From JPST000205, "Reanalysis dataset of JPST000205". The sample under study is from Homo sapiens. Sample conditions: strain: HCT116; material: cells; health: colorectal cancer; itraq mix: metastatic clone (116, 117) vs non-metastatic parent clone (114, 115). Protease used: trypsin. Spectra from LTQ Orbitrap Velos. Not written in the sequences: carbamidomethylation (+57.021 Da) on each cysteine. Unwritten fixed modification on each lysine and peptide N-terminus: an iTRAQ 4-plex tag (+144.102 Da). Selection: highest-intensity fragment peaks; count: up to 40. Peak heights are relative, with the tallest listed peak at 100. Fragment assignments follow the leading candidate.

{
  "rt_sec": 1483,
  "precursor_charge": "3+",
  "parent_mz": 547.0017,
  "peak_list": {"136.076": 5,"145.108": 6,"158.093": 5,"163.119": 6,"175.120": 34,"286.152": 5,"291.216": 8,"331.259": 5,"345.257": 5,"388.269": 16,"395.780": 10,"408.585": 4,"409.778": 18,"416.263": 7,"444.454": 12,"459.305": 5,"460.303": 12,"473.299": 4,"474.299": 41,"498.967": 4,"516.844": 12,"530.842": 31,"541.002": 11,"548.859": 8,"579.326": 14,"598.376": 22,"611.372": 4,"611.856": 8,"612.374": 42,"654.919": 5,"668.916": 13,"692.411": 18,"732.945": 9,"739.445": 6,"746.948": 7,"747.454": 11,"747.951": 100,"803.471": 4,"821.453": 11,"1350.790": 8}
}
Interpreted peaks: imm. Y at 136.076, intact tag at 145.108, y1-NH3 at 158.093, y1 at 175.120, y2-NH3 at 286.152, b2²⁺ at 345.257, b3²⁺ at 409.778, y3 at 416.263, b4²⁺ at 474.299, b5²⁺ at 530.842, precursor-H2O³⁺ at 541.002, y4 at 579.326, y8²⁺ at 611.856, b6²⁺ at 612.374, b7²⁺ at 668.916, y5 at 692.411, b8²⁺ at 732.945, y6 at 821.453
Possible sequences:
- KKEELYLQR: 99%
Mods: only the fixed ones
Explained intensity: 51%
Protein match: Structural maintenance of chromosomes protein 4 (SMC4, Q9NTJ3)
Protein's organism: Homo sapiens
Observed mass: 1637.983 Da